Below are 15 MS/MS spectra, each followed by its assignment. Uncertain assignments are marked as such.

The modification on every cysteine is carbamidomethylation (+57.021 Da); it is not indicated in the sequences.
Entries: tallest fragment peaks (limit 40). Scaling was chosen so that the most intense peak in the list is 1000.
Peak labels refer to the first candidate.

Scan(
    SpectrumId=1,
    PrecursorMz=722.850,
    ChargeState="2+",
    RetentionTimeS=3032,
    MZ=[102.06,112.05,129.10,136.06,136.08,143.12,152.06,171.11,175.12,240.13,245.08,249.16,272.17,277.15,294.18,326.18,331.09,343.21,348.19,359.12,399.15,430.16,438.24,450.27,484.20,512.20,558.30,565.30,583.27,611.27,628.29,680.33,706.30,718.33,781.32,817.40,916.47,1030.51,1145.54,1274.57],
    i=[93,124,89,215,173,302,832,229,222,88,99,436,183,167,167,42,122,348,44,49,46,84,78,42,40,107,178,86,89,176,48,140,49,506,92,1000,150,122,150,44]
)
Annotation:
y7	817.40
y6	718.33
y3	343.21
a2	143.12
b2	171.11
y1	175.12
y5	558.30
b6-NH3	611.27
y10	1145.54
y8	916.47
y9	1030.51
b5-NH3	512.20
internal ED	245.08
E immonium	102.06
internal EDN	359.12
b6	628.29
y11	1274.57
y3-NH3	326.18
Possible identities:
1. GLEDNVVCSQPAR: 99%

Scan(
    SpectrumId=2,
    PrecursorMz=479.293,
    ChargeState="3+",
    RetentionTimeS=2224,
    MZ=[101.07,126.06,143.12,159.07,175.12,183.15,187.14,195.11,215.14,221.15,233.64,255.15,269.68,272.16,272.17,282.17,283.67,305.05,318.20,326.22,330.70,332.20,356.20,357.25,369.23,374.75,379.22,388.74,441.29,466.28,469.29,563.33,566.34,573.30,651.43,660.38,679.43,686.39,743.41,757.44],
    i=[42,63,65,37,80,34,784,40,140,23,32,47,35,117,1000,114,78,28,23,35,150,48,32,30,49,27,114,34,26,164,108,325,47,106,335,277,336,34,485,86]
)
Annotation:
y2	272.17
y5	563.33
y6	660.38
y4	466.28
y6++	330.70
y5++	282.17
y1	175.12
a1	143.12
y3	369.23
y2-NH3	255.15
internal PP	195.11
y4++	233.64
Possible identities:
1. [Acetyl]-KRRPPVPPPPPR: 80%
2. [Acetyl]-KRRPVPPPPPPR: 15%
These differ by one swap of neighbours.

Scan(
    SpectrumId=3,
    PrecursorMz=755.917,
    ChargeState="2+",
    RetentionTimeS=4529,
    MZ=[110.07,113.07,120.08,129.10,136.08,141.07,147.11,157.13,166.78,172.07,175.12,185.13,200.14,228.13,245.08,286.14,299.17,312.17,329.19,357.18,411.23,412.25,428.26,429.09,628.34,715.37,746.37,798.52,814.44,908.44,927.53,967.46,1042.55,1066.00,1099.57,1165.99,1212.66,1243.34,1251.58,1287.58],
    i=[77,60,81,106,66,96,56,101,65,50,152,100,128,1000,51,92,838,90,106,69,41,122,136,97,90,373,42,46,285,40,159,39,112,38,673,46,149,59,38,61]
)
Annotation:
b2	228.13
b3	299.17
y11	1099.57
y7	715.37
y8	814.44
y9	927.53
y1	175.12
y12	1212.66
y4	428.26
a2	200.14
b4	412.25
y10	1042.55
y3	329.19
internal LA-CO	157.13
internal LA	185.13
internal IGD	286.14
y6	628.34
y3-NH3	312.17
internal AIGD	357.18
y4-NH3	411.23
Possible identities:
1. [Carbamyl]-ALAIGDLVSAEVGPR: 99%

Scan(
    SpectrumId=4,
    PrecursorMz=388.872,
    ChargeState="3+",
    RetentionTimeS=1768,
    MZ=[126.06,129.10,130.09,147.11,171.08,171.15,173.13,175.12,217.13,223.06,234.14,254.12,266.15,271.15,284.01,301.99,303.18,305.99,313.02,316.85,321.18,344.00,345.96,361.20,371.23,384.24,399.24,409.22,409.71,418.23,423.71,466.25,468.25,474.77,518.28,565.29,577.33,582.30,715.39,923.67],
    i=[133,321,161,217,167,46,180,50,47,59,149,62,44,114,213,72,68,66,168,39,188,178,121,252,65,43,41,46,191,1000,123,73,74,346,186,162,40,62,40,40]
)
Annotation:
y7++	418.23
y8++	474.77
y1-H2O	129.10
y6++	361.20
y1	147.11
y7-NH3++	409.71
y3	321.18
y9++	518.28
y5	565.29
y1-NH3	130.09
y2	234.14
internal NR	271.15
y4	468.25
y8-NH3++	466.25
b5-H2O	582.30
y7-H2O++	409.22
internal LNR	384.24
y8+++	316.85
Possible identities:
1. ESLNRPFSSK: 99%

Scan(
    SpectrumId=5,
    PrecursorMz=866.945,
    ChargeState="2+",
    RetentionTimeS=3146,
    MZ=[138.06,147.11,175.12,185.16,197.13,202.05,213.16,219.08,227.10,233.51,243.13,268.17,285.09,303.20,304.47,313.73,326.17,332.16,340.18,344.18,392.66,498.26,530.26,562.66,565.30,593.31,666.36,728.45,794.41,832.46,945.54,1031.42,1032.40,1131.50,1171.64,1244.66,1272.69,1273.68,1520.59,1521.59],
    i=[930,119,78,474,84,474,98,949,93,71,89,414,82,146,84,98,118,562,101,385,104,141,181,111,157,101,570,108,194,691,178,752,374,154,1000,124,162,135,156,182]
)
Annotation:
y11	1171.64
b2	219.08
y8	832.46
b3	332.16
b3-CH4SO	268.17
internal LET	344.18
internal PAVFD	530.26
y9	945.54
y12	1272.69
y5	565.30
y3	303.20
b5-CH4SO	498.26
y1	147.11
internal LET-H2O	326.17
Possible identities:
1. AM[Oxidation]LETPELPAVFDGVK: 99%

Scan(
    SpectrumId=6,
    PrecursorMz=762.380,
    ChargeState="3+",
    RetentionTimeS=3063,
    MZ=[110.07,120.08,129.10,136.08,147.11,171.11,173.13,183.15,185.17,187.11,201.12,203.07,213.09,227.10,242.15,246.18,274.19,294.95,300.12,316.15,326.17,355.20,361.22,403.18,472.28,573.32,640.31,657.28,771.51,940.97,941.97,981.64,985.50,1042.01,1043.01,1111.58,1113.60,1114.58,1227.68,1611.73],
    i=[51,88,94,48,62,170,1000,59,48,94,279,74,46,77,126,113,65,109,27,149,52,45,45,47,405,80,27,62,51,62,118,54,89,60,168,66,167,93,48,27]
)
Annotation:
a2	173.13
y4	472.28
b2	201.12
y18++	1043.01
y9	1113.60
b3	316.15
y16++	941.97
y2	246.18
y1-H2O	129.10
y17++	985.50
y5	573.32
internal PE	227.10
internal DS	203.07
y1	147.11
internal PDSLEN[Deamidated]	657.28
internal N[Deamidated]IP	326.17
b4	403.18
internal PD	213.09
internal PEK	355.20
internal DSP	300.12
Possible identities:
1. SIDSPDSLEN[Deamidated]IPEKWTPEVK: 90%

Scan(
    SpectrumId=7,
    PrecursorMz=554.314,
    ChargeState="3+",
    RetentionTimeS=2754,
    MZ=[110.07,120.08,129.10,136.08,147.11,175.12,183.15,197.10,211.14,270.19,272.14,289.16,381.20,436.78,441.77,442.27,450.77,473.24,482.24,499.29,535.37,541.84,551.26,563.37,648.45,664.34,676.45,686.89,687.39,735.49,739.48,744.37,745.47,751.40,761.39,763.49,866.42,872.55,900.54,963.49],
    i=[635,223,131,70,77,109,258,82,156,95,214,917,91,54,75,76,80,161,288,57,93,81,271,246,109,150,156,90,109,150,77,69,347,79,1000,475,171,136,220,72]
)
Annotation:
y6	761.39
y2	289.16
H immonium	110.07
b7-H2O	745.47
y4	551.26
internal LP-CO	183.15
b5	563.37
F immonium	120.08
b8	900.54
y2-NH3	272.14
internal PIFD	473.24
b6	676.45
internal LP	211.14
y5	664.34
a8	872.55
b12++ iso1	687.39
y1	175.12
a6	648.45
b2	270.19
a5	535.37
y6++	381.20
b12++	686.89
b8++	450.77
b8-H2O++ iso1	442.27
b8-H2O++	441.77
y6-NH3	744.37
Possible identities:
1. RLPPVLSHPIFDNR: 99%

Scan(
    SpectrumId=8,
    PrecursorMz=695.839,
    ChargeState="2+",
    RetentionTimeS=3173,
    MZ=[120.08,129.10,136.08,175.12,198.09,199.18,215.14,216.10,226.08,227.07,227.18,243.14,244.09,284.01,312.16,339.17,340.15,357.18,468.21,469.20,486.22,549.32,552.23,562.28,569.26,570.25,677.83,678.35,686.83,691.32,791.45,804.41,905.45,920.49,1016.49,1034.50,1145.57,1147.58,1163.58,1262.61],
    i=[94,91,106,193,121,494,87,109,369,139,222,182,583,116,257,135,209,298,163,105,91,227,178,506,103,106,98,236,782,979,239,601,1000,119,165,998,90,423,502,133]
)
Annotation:
y7	905.45
y8	1034.50
y5	691.32
parent-H2O++	686.83
y6	804.41
b2	244.09
y4	562.28
y9	1147.58
b2-H2O	226.08
b3	357.18
b3-NH3	340.15
y1	175.12
internal IE	243.14
y8-H2O	1016.49
b4-H2O	468.21
b2-NH3	227.07
b3-H2O	339.17
y10	1262.61
a2	216.10
b5-NH3	570.25
b4-NH3	469.20
b5-H2O	569.26
b4	486.22
internal TI	215.14
Possible identities:
1. QDIETIESNWR: 99%

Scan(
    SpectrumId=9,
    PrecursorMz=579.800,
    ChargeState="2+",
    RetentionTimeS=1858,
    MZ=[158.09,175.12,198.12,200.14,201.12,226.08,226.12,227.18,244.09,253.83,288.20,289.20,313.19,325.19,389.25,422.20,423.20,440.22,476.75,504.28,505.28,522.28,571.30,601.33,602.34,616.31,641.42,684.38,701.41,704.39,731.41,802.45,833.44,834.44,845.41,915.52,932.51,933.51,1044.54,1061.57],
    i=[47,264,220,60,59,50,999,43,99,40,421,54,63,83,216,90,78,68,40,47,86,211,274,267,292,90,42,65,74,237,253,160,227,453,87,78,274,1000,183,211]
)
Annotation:
y8 iso1	933.51
b2	226.12
y7 iso1	834.44
y2	288.20
y8	932.51
y1	175.12
y6	704.39
y7	833.44
a2	198.12
y3	389.25
y4 iso1	505.28
b3	325.19
y1-NH3	158.09
y4	504.28
Possible identities:
1. PQVETVDTLR isolated at M+1: 90%

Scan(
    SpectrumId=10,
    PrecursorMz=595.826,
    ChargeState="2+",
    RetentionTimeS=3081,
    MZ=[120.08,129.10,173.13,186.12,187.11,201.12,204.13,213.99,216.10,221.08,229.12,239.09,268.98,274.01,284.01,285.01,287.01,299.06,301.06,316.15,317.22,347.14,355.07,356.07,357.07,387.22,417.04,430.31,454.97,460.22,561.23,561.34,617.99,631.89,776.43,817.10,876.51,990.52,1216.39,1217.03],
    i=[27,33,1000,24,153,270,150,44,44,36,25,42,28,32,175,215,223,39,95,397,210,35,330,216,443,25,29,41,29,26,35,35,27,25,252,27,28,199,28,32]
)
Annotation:
a2	173.13
b3	316.15
b2	201.12
y7	776.43
y3	317.22
y9	990.52
y2-NH3	187.11
y2	204.13
internal SQ	216.10
y4	430.31
internal SQM	347.14
y5	561.34
y1-H2O	129.10
internal SQMI	460.22
internal LD	229.12
y2-H2O	186.12
Possible identities:
1. SLDVSQMILGK: 99%

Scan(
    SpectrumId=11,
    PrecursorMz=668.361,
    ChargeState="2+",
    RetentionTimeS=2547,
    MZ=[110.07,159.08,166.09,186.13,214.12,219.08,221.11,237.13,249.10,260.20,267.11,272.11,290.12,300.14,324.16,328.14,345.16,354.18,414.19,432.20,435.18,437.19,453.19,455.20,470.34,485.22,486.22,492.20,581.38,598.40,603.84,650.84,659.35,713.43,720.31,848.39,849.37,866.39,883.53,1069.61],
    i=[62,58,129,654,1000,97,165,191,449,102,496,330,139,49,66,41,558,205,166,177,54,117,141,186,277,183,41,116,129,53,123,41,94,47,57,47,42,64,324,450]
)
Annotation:
b2	267.11
y9	1069.61
b2-H2O	249.10
y8	883.53
y4	470.34
b3	453.19
y5-NH3	581.38
y10++	603.84
b4-H2O	492.20
y2	260.20
parent-H2O++	659.35
b7	866.39
H immonium	110.07
b6-H2O	720.31
b3-H2O	435.18
y5	598.40
y6	713.43
b7-H2O	848.39
Possible identities:
1. EHWGLDQPLLK: 99%

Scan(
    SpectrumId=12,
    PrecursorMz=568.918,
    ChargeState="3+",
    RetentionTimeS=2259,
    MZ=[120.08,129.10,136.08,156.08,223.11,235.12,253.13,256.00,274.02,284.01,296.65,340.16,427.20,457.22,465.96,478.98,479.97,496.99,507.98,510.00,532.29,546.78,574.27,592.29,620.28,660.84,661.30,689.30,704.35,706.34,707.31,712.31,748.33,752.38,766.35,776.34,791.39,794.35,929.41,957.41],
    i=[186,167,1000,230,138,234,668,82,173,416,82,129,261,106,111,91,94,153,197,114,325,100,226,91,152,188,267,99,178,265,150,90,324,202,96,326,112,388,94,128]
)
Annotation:
Y immonium	136.08
y2	253.13
b7	794.35
b7-H2O	776.34
y7	748.33
y6	661.30
y4	427.20
y2-H2O	235.12
y1	156.08
y5	574.27
F immonium	120.08
b5	620.28
b6	707.31
y3	340.16
b8	957.41
b4	457.22
b6-H2O	689.30
a7	766.35
a8	929.41
a5	592.29
Possible identities:
1. GRENYSSYSSFSSPH: 99%

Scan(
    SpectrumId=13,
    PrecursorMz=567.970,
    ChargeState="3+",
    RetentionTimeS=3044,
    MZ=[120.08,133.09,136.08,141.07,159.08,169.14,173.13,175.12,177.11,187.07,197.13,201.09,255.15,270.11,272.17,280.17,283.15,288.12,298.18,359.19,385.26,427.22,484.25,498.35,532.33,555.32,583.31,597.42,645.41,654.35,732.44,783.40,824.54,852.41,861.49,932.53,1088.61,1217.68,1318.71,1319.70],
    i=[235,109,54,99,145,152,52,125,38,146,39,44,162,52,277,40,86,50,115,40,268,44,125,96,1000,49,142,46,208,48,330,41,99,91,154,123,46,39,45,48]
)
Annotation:
y4	532.33
y6	732.44
y2	272.17
y3	385.26
F immonium	120.08
y5	645.41
y2-NH3	255.15
y7	861.49
internal EG	187.07
internal EG-CO	159.08
y1	175.12
y8	932.53
internal TEG-H2O	270.11
internal TEG	288.12
y12	1318.71
internal AE	201.09
Possible identities:
1. [Acetyl]-ELVTEGVAESLFLPR: 90%

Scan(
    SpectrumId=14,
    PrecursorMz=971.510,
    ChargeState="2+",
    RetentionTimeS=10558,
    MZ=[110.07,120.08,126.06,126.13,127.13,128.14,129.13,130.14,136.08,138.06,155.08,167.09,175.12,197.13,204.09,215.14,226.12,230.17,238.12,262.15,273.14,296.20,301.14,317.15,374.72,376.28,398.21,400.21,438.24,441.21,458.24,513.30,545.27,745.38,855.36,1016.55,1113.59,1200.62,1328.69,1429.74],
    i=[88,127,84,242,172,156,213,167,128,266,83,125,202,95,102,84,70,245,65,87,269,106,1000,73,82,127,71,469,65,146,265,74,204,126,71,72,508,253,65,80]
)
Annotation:
y11	1113.59
y4	458.24
y12	1200.62
y5	545.27
y1	175.12
y4-NH3	441.21
y7	745.38
y14	1429.74
y13	1328.69
Possible identities:
1. GEIVLTQSPGTLSLSPGER isolated at M+1: 90%

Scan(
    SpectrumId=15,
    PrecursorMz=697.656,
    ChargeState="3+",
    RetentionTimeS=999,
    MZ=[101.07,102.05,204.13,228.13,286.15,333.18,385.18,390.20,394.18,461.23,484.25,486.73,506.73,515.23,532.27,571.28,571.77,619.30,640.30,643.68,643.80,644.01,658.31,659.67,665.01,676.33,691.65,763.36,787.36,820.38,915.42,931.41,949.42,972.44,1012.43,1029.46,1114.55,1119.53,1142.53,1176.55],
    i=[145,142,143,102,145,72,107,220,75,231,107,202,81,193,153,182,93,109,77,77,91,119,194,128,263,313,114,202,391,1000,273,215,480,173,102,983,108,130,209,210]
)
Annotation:
y10	820.38
b10	1029.46
y11	949.42
b7	787.36
y8	676.33
b8	915.42
y5	461.23
y4	390.20
y11-H2O	931.41
y14	1176.55
b9++	486.73
y9	763.36
b6	658.31
b10++	515.23
b5	571.28
b9	972.44
y6	532.27
Q immonium	101.07
b2	286.15
y2	204.13
E immonium	102.05
y13	1119.53
parent-H2O+++	691.65
y7	619.30
b7-H2O++	385.18
b4	484.25
internal GGL	228.13
b10-NH3	1012.43
y15-H2O++	643.80
b6-H2O	640.30
b7++	394.18
y3	333.18
Possible identities:
1. REPTSSEQGGLEGSGSAAGEGK: 99%

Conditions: Sample source (organism): Homo sapiens. The spectra were recorded with HCD fragmentation.